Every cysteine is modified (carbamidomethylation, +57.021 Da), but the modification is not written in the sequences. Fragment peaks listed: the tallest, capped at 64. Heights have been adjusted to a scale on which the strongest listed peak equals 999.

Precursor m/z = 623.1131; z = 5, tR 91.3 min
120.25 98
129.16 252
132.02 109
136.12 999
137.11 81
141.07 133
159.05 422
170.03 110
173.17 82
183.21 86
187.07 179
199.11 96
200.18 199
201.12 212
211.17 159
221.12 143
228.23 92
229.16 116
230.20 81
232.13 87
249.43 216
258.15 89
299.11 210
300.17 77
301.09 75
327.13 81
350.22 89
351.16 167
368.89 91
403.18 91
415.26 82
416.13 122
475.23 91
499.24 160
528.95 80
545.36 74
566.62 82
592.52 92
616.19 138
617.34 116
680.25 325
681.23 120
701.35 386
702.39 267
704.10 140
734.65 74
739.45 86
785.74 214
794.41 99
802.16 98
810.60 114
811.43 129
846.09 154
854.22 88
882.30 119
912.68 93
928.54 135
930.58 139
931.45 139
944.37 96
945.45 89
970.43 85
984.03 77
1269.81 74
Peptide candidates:
* YYEGFSNATLWPLYHDLIVKPEYHR [0.90]
Modified residues: none | Precursor error: +0.0 ppm | Intensity explained: 36% | Bonds covered: 8 of 24 | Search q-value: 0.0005 | Taxon: Mycolicibacterium smegmatis | Stretches of unproven order: E3-L13, D16-I18, P21-E22, Y23-R25
Assignments: Imm-F 120.25, Imm-Y 136.12, Imm-W 159.05, a2 299.11, b2 327.13, y5²⁺ 351.16, y6²⁺ 415.26, y3 475.23, y5 701.35, y11²⁺ 704.10, y12²⁺ 785.74, y6-H2O 811.43, y7 928.54, b16-H2O²⁺ 970.43, y10 1269.81

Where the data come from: The sample was taken from Mycolicibacterium smegmatis. Conditions of this sample: material: whole cells; medium: Middlebrook 7H9; time: mid-exponential phase (OD600 0.8); genotype: nagA deletion mutant. The enzyme used for digestion was trypsin. What were the spectra measured on? Orbitrap Fusion. Fragment masses are of low resolution, good to about 0.5 m/z.